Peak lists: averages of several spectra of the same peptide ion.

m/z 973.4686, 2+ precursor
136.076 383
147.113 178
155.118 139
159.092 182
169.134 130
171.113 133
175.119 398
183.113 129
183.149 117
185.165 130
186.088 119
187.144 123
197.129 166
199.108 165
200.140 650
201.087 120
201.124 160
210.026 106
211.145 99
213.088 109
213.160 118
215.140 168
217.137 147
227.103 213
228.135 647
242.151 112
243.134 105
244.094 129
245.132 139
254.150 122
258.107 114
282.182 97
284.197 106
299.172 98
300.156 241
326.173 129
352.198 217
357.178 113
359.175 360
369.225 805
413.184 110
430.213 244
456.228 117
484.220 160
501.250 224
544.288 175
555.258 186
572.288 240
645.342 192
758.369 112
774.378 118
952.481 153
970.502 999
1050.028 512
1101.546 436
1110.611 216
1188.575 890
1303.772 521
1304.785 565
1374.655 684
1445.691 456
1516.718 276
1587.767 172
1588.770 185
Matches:
1. NIMAAAWSMPVEFEPPR (almost certain, 99%)
PTMs: none
Elemental formula: C88H132N22O24S2
Explained intensity: 64%
From protein: Uncharacterized protein YddH (yddH, P76121)
Location: 35-51
Order not fixed by the main ion series: N1-I2, P10-V11, F13-E14
Peak identities:
  159.092 immonium W
  169.134 internal PV-CO
  175.119 y(1)
  197.129 internal PV
  199.108 internal EP-CO
  200.140 a(2)
  217.137 internal IM-CO
  227.103 internal EP
  228.135 b(2)
  245.132 internal IM
  326.173 internal PVE
  352.198 y(3)-NH3
  359.175 b(3)
  369.225 y(3)
  413.184 b(4)-NH3
  430.213 b(4)
  484.220 b(5)-NH3
  501.250 b(5)
  544.288 a(6)
  555.258 b(6)-NH3
  572.288 b(6)
  645.342 y(5)
  758.369 b(7)
  774.378 y(6)
  970.502 y(8)
  1101.546 y(9)
  1188.575 y(10)
  1374.655 y(11)
  1445.691 y(12)
  1516.718 y(13)
  1587.767 y(14)
  1588.770 y(14) isotope

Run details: organism=Escherichia coli. Fragmentation was done with HCD.